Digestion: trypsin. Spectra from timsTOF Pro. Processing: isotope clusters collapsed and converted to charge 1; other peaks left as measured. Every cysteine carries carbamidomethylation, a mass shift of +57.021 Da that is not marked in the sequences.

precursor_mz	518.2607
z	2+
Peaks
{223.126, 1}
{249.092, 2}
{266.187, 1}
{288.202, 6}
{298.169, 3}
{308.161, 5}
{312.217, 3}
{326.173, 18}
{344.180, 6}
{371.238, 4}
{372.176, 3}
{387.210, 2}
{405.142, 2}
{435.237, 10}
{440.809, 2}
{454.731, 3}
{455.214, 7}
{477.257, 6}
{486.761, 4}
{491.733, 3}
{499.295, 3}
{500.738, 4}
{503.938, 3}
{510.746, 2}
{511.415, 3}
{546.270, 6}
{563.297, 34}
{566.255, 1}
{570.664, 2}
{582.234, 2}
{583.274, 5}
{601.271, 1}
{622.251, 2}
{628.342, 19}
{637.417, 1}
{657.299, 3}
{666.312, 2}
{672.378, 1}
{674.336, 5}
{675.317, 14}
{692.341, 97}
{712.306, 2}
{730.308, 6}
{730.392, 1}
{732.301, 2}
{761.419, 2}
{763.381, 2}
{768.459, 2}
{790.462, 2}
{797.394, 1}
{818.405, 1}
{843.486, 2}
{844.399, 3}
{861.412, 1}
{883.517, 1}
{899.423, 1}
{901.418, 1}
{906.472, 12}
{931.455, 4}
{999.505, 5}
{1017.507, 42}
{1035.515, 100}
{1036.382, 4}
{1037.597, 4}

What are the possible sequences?
EK(hib)EQM(ox)LR (very likely)

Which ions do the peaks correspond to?
288.202: y2; 326.173: b2-H2O; 344.180: b2; 371.238: y3-CH4SO; 405.142: int(EQM(ox)); 435.237: y3; 455.214: b3-H2O; 546.270: y4-NH3; 563.297: y4; 583.274: b4-H2O; 628.342: y5-CH4SO; 674.336: y5-H2O; 675.317: y5-NH3; 692.341: y5; 730.308: b5-H2O; 861.412: b6; 906.472: y6; 1035.515: p